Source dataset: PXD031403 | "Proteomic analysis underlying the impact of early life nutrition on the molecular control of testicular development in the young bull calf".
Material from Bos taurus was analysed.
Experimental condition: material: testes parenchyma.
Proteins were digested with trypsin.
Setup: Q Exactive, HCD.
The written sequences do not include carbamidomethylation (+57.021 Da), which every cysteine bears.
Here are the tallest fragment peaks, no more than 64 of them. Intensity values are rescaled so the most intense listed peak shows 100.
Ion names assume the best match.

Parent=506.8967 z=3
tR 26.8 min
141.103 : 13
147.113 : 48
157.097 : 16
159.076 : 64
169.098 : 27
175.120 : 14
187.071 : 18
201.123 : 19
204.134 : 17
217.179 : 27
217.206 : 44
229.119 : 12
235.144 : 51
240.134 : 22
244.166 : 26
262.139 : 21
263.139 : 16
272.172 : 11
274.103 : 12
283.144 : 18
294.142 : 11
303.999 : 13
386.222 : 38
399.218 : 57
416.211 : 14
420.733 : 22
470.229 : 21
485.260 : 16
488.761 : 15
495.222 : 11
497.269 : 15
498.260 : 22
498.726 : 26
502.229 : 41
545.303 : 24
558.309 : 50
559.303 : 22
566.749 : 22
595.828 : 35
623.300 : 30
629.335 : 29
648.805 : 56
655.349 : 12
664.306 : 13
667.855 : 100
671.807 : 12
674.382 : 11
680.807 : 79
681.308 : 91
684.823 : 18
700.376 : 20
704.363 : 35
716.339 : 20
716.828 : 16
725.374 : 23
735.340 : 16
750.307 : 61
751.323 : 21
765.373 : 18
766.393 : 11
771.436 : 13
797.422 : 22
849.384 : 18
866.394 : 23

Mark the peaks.
y1 (147.113), y2 (262.139), y5 (623.300), y7 (866.394), y8++ (502.229), y9++ (566.749), y11++ (680.807), b2 (159.076), b3 (274.103), y8-CH4SO++ (470.229), y11-CH4SO++ (648.805), y11-H2O++ (671.807), b7-H2O (750.307), internal DLEH (495.222), y11++ isotope (681.308)

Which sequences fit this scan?
SADLEHDQTM(ox)LDK
Assignment confidence: 99%

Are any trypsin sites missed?
None were missed.